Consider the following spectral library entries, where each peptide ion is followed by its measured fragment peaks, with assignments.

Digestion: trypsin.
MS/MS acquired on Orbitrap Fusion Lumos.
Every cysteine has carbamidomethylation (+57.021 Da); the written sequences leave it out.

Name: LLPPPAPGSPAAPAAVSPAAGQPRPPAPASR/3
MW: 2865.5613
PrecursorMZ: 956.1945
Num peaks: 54
126.054 3
167.117 1 int(PP-28)
169.097 2 int(PA)
175.118 3 y1
195.112 2 int(PP)
227.175 1 b2
240.133 2 int(PAA)
242.113 2 int(PGS)
266.150 5 int(PPA)
274.186 2
278.154 2
316.149 1
335.203 1
363.201 8 int(PPPA)
481.239 2 int(PGSPAA)
507.256 1 int(PPAPGS)
680.036 1
695.385 2 y7
711.380 1
730.392 2 y15^2+
746.379 1
784.092 1
784.411 1
840.497 1
841.496 14
842.789 2
843.437 2
848.266 1
849.440 5
875.133 1
880.808 19 y29^3+
881.782 4
931.506 1 y9-17
939.498 1
970.520 2 y21^2+
1062.565 2 y23^2+
1131.097 2 y25-17^2+
1139.611 16 y25^2+
1175.114 2 y26^2+
1215.146 2 y27-17^2+
1263.649 1 y28-17^2+
1273.161 5
1321.196 1
1321.727 1
1629.876 2 y17
1797.969 29 y19
1869.007 4 y20
2037.094 24 y22
2181.142 5 y24
2278.195 44 y25
2350.245 5
2446.292 50 y27
2543.342 100 y28
2640.388 40 y29
Probability: 0.99

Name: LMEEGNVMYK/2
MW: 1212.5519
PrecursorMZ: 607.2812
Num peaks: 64
104.053 8 immonium M
124.112 4
129.102 6 y1-18
130.086 3 y1-17
136.076 4 immonium Y
147.113 11 y1
169.133 100
172.072 3 int(GN)
187.144 30
188.074 3
197.128 3
215.139 16
217.137 82 a2
228.106 3
233.095 7 int(ME-28)
241.082 4 int(EE-18)
245.132 17 b2
259.091 3 int(EE)
261.090 9 int(ME)
271.140 7 int(GNV)
292.166 3 y2-18
301.114 5 int(EGN)
310.175 23 y2
328.222 2
354.175 2
367.125 2
372.188 3
374.174 4 b3
382.169 4
384.151 3
390.130 3 int(MEE)
400.181 5 int(EGNV)
412.146 5
422.223 6
430.157 4 int(EEGN)
441.216 29 y3
466.191 3
484.205 2
501.228 3
511.211 23
514.194 2
529.224 8
531.223 3
537.252 6
540.285 9 y4
548.216 2
567.240 4
632.269 2
642.248 2
643.238 4
652.278 6
654.327 4 y5
660.264 8
711.347 26 y6
815.339 12
822.381 4 y7-18
823.346 3
840.390 30 y7
886.378 19 b8-18
933.405 3
951.420 21 y8-18
969.432 71 y8
999.460 14
1100.471 22 y9
Probability: 0.99

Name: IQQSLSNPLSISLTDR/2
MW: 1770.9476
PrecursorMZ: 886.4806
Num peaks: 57
101.071 5 immonium Q
110.071 2
115.215 2
117.170 3
120.080 5
131.117 12
136.075 3
153.133 3
173.128 5 int(SL-28)
175.119 29 y1
178.214 12
191.118 5
198.086 6 int(QS-18)
199.069 3
201.122 6 int(SL)
206.087 3
216.097 10 int(QS)
219.110 5
221.128 4
225.124 15 b2-17
239.113 5
240.097 5
242.150 32 b2
257.125 10 int(QQ)
278.649 4
280.165 3
290.141 5
311.171 8
315.163 5
327.130 6
351.165 4
370.209 7 b3
391.194 6 y3
422.203 7
439.230 9 b4-18
457.241 6 b4
470.630 3
512.248 4
574.280 4 y5-17
582.793 4
591.310 22 y5
594.317 4
631.325 5
679.845 5
704.395 14 y6
728.362 4
791.417 17
792.432 6
904.494 4
1001.563 100 y9
1003.557 5
1115.596 30 y10
1202.640 36 y11
1316.736 12
1402.755 28 y13
1513.772 4
1530.813 18 y14
Probability: 0.99